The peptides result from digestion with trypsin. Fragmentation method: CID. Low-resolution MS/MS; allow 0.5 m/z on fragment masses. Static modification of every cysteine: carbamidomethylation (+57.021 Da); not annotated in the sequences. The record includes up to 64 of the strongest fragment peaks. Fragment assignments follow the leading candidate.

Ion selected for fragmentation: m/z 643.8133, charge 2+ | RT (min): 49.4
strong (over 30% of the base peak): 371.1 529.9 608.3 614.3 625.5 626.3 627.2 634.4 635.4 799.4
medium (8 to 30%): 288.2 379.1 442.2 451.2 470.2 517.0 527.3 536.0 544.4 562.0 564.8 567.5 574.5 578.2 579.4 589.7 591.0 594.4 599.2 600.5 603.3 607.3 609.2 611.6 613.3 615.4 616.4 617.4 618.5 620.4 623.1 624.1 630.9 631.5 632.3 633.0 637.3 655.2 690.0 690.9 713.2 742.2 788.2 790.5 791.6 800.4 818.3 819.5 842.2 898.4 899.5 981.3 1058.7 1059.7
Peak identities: 288.2 is y2 | 451.2 is y3 | 614.3 is y4 | 742.2 is y5 | 799.4 is y6 | 898.4 is y7 | 529.9 is y8^2+ | 579.4 is y9^2+ | 371.1 is b3-H2O | 470.2 is b4-H2O | 527.3 is b5-H2O | 655.2 is b6-H2O | 818.3 is b7-H2O | 981.3 is b8-H2O | 634.4 is precursor-H2O^2+ | 615.4 is y4 isotope | 800.4 is y6 isotope
Putative IDs: {"EVCVGQYYLR": 0.99}
Mods: only the fixed ones | Molecular formula: C57H87N15O17S | Monoisotopic mass: 1285.6125 Da | Matched intensity: 39% | Residues whose order the peaks leave open: L9-R10